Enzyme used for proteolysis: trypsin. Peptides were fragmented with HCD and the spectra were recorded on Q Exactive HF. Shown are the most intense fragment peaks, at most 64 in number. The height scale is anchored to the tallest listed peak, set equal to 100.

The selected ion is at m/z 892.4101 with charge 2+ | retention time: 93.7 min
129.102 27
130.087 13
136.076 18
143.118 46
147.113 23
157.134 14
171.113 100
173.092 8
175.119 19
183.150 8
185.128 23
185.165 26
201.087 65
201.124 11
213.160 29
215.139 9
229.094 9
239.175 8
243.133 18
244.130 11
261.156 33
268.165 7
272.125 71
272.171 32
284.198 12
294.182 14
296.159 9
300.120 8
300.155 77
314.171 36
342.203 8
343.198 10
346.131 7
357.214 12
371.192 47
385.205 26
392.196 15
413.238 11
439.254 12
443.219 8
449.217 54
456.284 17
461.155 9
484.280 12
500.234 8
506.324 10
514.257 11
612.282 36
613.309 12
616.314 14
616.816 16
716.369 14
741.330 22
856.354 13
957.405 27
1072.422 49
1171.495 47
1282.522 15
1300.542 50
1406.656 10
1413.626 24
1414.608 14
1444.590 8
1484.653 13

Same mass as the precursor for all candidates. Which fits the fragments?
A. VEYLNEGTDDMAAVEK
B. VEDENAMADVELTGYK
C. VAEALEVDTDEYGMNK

C, which is VAEALEVDTDEYGMNK. Matched b and y ions: 1 for A, 1 for B and 18 for C.

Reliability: 0.99
Matched peaks:
y1-H2O 129.102
y1-NH3 130.087
immonium Y 136.076
a2 143.118
y1 147.113
int. AL-CO 157.134
b2 171.113
int. AE-CO 173.092
int. AL 185.128
int. AE 201.087
int. LE-CO 215.139
int. LE 243.133
y2-NH3 244.130
y2 261.156
int. AEA 272.125
int. EAL-H2O 296.159
b3 300.155
int. EAL 314.171
int. LEV 342.203
a4 343.198
b4 371.192
int. AEAL 385.205
y3 392.196
int. ALEV 413.238
y4 449.217
a5 456.284
int. DTDE 461.155
b5 484.280
y5 612.282
b6 613.309
y6 741.330
y7 856.354
y8 957.405
y9 1072.422
y10 1171.495
y11-H2O 1282.522
y11 1300.542
y12 1413.626
y13 1484.653